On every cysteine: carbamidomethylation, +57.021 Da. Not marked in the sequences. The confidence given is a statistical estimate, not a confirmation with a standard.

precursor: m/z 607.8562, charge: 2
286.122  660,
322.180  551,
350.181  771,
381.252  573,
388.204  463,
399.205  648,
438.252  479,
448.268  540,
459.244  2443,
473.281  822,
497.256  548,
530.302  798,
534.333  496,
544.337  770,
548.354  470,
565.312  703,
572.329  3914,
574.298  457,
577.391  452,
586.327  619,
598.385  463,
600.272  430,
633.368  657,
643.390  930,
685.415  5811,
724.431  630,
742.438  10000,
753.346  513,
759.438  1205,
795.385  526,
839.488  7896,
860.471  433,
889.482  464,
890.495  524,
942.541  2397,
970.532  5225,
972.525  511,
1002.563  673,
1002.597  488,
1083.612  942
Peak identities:
473.281,y4
530.302,y5
643.390,y6
388.204,b3
459.244,b4
572.329,b5
685.415,b6
742.438,b7
839.488,b8
970.532,b9
1083.612,b10
724.431,b7-H2O
544.337,a5
942.541,a9
286.122,internal GPM
381.252,internal ILGP
399.205,internal LGPM
Leading candidate: HLHAILGPMLL
Reliability: confident, 99%
Close rivals: none
Mods: none
Molecular formula: C57H95N15O12S
Monoisotopic mass: 1213.7005 Da
Mass error: -2.2 ppm
Intensity explained: 78%
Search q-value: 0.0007
Source protein: 1-phosphatidylinositol 4,5-bisphosphate phosphodiesterase delta-1 (PLCD1, P51178)
Protein positions: 404-414
Termini: one end was not made by the enzyme

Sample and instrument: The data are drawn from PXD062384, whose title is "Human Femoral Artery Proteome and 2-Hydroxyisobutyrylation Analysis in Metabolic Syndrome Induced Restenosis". Origin (species): Homo sapiens. The peptides come from proteins digested with trypsin. The mass spectrometer used for acquisition was timsTOF Pro. Peaks come from MaxQuant's processed lists, in which most multiply charged fragments are given as 1+.